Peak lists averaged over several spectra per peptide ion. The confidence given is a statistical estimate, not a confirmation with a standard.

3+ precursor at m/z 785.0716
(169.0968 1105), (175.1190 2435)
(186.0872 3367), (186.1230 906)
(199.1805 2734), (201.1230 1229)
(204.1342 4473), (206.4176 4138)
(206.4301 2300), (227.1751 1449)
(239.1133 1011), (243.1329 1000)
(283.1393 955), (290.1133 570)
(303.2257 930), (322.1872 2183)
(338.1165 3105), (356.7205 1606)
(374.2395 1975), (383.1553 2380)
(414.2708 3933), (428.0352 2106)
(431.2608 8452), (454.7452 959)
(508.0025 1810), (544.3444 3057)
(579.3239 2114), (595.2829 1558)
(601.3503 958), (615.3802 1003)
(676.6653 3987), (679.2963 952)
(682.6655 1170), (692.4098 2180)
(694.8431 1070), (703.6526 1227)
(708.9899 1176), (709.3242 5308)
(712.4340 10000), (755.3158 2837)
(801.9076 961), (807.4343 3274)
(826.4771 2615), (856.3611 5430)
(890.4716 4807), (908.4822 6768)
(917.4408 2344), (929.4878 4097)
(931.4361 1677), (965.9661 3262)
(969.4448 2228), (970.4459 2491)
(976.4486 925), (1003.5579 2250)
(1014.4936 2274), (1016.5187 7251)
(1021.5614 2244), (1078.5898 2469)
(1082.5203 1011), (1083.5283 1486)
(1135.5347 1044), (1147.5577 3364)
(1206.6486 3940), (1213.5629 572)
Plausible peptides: {"LLTHNIDTLGQMSCNPAIGGIGK": "high"}
Mods: none
Elemental formula: C100H169N29O32S2
Theoretical neutral mass: 2352.1930 Da
Share of listed intensity explained: 55%
Bonds covered: 17 of 22
Protein: tRNA uridine 5-carboxymethylaminomethyl modification enzyme MnmG (mnmG, P0A6U3)
Ions assigned: internal PA at 169.0968, internal GQ at 186.0872, y2-H2O at 186.1230, a2 at 199.1805, y2 at 204.1342, b2 at 227.1751, internal TH at 239.1133, internal NPA at 283.1393, y8²⁺ at 356.7205, y4 at 374.2395, y5 at 431.2608, b8²⁺ at 454.7452, y6 at 544.3444, b5 at 579.3239, y7 at 615.3802, b6 at 692.4098, y8 at 712.4340, b7 at 807.4343, y9 at 826.4771, b8-H2O at 890.4716, b8 at 908.4822, y10 at 929.4878, b9-H2O at 1003.5579, y11 at 1016.5187, b9 at 1021.5614, b10 at 1078.5898, y12 at 1147.5577, b11 at 1206.6486

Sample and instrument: Origin (species): Escherichia coli. Fragment ions were generated by HCD.